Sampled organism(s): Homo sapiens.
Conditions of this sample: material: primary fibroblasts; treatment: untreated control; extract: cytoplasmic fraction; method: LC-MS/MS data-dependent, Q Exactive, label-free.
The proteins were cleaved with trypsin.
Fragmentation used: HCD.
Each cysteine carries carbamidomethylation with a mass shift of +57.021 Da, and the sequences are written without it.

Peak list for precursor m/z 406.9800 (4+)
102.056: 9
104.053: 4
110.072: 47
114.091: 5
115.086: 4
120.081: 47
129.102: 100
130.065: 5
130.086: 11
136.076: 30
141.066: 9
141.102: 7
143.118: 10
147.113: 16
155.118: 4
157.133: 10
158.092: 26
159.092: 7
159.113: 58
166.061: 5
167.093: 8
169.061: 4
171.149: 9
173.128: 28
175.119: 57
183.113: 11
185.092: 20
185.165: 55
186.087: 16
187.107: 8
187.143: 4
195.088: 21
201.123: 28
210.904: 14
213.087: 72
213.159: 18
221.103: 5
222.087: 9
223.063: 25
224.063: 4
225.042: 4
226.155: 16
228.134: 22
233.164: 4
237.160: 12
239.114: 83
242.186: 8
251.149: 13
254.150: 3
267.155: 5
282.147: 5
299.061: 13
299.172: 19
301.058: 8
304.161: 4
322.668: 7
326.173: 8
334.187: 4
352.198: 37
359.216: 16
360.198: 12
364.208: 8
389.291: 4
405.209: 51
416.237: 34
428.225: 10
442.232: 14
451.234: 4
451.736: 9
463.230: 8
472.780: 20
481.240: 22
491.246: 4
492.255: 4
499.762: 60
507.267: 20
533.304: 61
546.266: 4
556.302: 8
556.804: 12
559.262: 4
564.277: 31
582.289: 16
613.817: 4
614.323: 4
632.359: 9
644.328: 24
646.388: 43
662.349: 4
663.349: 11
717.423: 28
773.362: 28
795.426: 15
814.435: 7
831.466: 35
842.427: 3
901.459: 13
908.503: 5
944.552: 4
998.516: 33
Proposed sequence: THIETVINALKTER
Chance of being right: 0.99
Mods: none
Molecular formula: C70H121N21O23
Precursor error: -2.2 ppm
Explained intensity: 38%
Cleavages seen: 12 of 13
From protein: AP-2 complex subunit alpha-2 (AP2A2, O94973)
Protein positions: 367-380
Order taken from the database: T1-H2
Identified fragments: b2 at 239.114, y4 at 533.304, y1 at 175.119, y3 at 405.209, imm(H) at 110.072, y5 at 646.388, b3 at 352.198, y7 at 831.466, y7^2 at 416.237, b5-18 at 564.277, y6 at 717.423, y1-17 at 158.092, b4 at 481.240, y8^2 at 472.780, int. INA at 299.172, y6^2 at 359.216, b5 at 582.289, b6-18 at 663.349, imm(E) at 102.056, b4-18 at 463.230, y7-17 at 814.435, b2-18 at 221.103, y4^2 at 267.155, y8 at 944.552, y2 at 304.161, b3-18 at 334.187